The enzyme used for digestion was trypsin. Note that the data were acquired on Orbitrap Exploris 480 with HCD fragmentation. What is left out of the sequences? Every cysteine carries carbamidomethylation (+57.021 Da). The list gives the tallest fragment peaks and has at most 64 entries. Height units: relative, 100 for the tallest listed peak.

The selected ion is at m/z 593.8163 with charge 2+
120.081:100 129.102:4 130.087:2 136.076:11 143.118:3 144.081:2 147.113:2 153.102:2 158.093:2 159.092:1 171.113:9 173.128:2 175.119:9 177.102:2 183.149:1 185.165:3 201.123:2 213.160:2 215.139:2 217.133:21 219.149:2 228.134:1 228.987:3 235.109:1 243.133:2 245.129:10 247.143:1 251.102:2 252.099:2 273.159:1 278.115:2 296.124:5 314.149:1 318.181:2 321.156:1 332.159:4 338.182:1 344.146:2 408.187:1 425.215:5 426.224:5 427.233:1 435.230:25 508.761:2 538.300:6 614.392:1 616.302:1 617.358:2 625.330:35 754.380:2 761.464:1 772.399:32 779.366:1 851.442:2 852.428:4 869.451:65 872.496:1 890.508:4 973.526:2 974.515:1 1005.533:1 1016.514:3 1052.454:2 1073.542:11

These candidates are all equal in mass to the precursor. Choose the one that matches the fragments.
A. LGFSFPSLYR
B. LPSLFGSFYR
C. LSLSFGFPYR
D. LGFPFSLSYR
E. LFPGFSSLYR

Choose D, LGFPFSLSYR. Matched b and y ions stand at 10 for A, 3 for B, 5 for C, 13 for D and 6 for E.

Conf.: 0.99
Assignments:
* 175.119 = y(1)
* 338.182 = y(2)
* 425.215 = y(3)
* 538.300 = y(4)
* 625.330 = y(5)
* 772.399 = y(6)
* 869.451 = y(7)
* 435.230 = y(7)++
* 1016.514 = y(8)
* 508.761 = y(8)++
* 1073.542 = y(9)
* 171.113 = b(2)
* 318.181 = b(3)
* 158.093 = y(1)-NH3
* 321.156 = y(2)-NH3
* 408.187 = y(3)-NH3
* 851.442 = y(7)-H2O
* 852.428 = y(7)-NH3
* 426.224 = y(7)-H2O++
* 153.102 = b(2)-H2O
* 143.118 = a(2)
* 173.128 = internal SL-CO
* 201.123 = internal SL
* 217.133 = internal FP-CO
* 235.109 = internal FS
* 245.129 = internal FP
* 251.102 = internal SY
* 314.149 = internal PFS-H2O
* 332.159 = internal PFS
* 120.081 = imm. F
* 136.076 = imm. Y